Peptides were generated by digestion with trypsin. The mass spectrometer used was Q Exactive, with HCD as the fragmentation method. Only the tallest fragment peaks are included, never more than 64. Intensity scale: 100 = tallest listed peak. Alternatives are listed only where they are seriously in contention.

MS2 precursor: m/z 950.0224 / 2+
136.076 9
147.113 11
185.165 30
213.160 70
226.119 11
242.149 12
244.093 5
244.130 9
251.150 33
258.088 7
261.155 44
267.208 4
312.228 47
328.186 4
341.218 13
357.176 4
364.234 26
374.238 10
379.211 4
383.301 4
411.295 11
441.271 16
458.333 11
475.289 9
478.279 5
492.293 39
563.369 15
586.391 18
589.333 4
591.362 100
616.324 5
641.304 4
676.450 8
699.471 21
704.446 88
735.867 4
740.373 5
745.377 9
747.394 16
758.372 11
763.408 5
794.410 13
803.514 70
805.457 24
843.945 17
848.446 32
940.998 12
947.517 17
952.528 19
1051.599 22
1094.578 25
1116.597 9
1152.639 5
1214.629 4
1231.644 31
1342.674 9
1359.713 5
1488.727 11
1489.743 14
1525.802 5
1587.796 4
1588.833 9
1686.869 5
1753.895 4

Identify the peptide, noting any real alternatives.
VLVVEQHFVTGTNTLNK
ID confidence: very high

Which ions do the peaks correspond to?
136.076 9 none
147.113 11 y1
185.165 30 a2
213.160 70 b2
226.119 11 none
242.149 12 none
244.093 5 none
244.130 9 y2-NH3
251.150 33 none
258.088 7 none
261.155 44 y2
267.208 4 none
312.228 47 b3
328.186 4 internal VVE
341.218 13 none
357.176 4 internal VEQ
364.234 26 none
374.238 10 y3
379.211 4 none
383.301 4 a4
411.295 11 b4
441.271 16 internal LVVE
458.333 11 none
475.289 9 y4
478.279 5 none
492.293 39 none
563.369 15 none
586.391 18 none
589.333 4 y5
591.362 100 none
616.324 5 y11²⁺
641.304 4 none
676.450 8 none
699.471 21 none
704.446 88 none
735.867 4 y13-H2O²⁺
740.373 5 none
745.377 9 none
747.394 16 y7
758.372 11 none
763.408 5 b14²⁺
794.410 13 y14²⁺
803.514 70 none
805.457 24 b7
843.945 17 y15²⁺
848.446 32 y8
940.998 12 none
947.517 17 y9
952.528 19 b8
1051.599 22 b9
1094.578 25 y10
1116.597 9 none
1152.639 5 b10
1214.629 4 y11-NH3
1231.644 31 y11
1342.674 9 y12-NH3
1359.713 5 y12
1488.727 11 y13
1489.743 14 y13 13C
1525.802 5 b14
1587.796 4 y14
1588.833 9 none
1686.869 5 y15
1753.895 4 none

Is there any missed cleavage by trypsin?
It has none.

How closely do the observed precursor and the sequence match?
From the calculated m/z, 950.0204, an error of +2.2 ppm follows.

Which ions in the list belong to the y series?
y1, y2, y3, y4, y5, y7, y8, y9, y10, y11, y12, y13, y14 and y15.